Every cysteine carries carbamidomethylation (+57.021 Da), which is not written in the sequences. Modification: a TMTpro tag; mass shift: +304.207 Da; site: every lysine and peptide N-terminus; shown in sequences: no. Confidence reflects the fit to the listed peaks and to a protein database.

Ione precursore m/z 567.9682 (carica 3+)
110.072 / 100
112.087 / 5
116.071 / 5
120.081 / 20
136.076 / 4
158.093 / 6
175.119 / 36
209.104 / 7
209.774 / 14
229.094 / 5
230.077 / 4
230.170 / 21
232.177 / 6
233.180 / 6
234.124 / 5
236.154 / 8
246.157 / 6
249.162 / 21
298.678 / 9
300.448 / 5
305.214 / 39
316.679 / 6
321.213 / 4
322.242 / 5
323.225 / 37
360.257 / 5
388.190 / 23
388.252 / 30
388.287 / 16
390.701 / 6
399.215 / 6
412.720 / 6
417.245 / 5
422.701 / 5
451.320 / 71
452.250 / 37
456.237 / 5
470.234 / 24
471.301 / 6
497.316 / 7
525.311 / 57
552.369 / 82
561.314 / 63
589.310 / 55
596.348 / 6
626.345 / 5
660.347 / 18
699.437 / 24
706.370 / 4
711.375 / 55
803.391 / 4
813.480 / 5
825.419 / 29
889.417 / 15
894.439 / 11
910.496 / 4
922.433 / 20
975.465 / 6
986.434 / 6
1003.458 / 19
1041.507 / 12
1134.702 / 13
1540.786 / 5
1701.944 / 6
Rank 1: M(ox)HADNNFTK
Chance of being right: 0.99
Elemental formula: C61[13C]14H118N16[15N]4O22S; Calculated mass: 1700.8801 Da; Matched intensity: 65%; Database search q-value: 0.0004; Source protein: Coiled-coil domain-containing protein 141 (CCDC141, Q6ZP82); Position in protein: 1349-1357; Measured neutral mass: 1700.883 Da
Interpreted peaks: imm. H (110.072) | imm. F (120.081) | internal HA (209.104) | internal NN (229.094) | internal DN (230.077) | intact tag (305.214) | b4^2 (388.190) | y1 (451.320) | b1 (452.250) | b2-64 (525.311) | y2 (552.369) | a2 (561.314) | b2 (589.310) | b3-64 (596.348) | b3 (660.347) | y3 (699.437) | b4-64 (711.375) | y4 (813.480) | b5-64 (825.419) | b5 (889.417) | y5-17 (910.496) | a6 (975.465) | b6-17 (986.434) | b6 (1003.458)

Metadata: Source organism: Homo sapiens. The peptides come from proteins digested with trypsin. The mass spectrometer used for acquisition was Q Exactive HF-X. Processing: isotope clusters collapsed and converted to charge 1; other peaks left as measured.